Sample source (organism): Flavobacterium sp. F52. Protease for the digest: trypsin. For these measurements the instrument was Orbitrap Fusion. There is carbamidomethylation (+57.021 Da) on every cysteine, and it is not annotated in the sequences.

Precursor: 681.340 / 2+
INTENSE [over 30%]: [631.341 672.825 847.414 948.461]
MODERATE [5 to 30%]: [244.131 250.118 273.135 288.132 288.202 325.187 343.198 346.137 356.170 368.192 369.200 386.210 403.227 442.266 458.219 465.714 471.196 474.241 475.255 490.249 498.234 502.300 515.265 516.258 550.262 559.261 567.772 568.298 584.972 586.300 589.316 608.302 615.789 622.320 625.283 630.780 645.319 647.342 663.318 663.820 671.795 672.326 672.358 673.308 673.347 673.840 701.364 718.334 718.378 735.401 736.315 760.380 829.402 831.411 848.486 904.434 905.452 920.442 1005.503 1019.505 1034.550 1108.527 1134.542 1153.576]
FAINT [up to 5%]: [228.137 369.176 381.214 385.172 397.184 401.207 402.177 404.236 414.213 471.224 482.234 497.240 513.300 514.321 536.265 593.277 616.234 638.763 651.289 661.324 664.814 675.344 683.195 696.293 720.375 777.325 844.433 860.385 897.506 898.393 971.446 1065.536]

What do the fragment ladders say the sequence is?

For precursor m/z 681.340 and charge 2+: neutral mass 1360.665 Da.

y series, read from the C-terminus, starting from water plus a proton (19.018):
y2 288.202: +269.184 = a gap that could be L/I + R
y3 403.227: +115.025 = D
y4 502.300: +99.073 = V
y5 631.341: +129.041 = E
y6 760.380: +129.039 = E
y7 847.414: +87.034 = S
y8 948.461: +101.047 = T
y9 1134.542: +186.081 = W
From the last y ion up to MH+: 227.13 = a gap that could be A + R, or L/I + N, or Q + V

b series, read from the N-terminus, beginning at a proton (1.007):
b2 228.137: +227.130 = a gap that could be A + R, or L/I + N, or Q + V
b3 414.213: +186.076 = W
b4 515.265: +101.052 = T
b? 860.385: +345.120 = a gap (residues unknown)

The steps fix <227.130>WTSEEVD<269.184>, where a mass stands for residues that they leave open.

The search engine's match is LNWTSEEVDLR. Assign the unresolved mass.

Gap 227.130 -> LN (227.127)
Gap 269.184 -> LR (269.185)
The peptide's calculated mass is 1360.662 Da.

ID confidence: 99%
Ion assignments: b2 = 228.14, internal-WT = 288.13, y2 = 288.20, y3-NH3 = 386.21, b3-NH3 = 397.18, internal-NWT = 402.18, y3 = 403.23, b3 = 414.21, b4-NH3 = 498.23, y4 = 502.30, b4 = 515.27, y9-NH3++ = 559.26, y9++ = 567.77, y10-H2O++ = 615.79, y5 = 631.34, parent-H2O++ = 672.33, parent-NH3++ = 672.83, y6 = 760.38, y7-H2O = 829.40, y7 = 847.41, b7 = 860.39, y8 = 948.46, y9 = 1134.54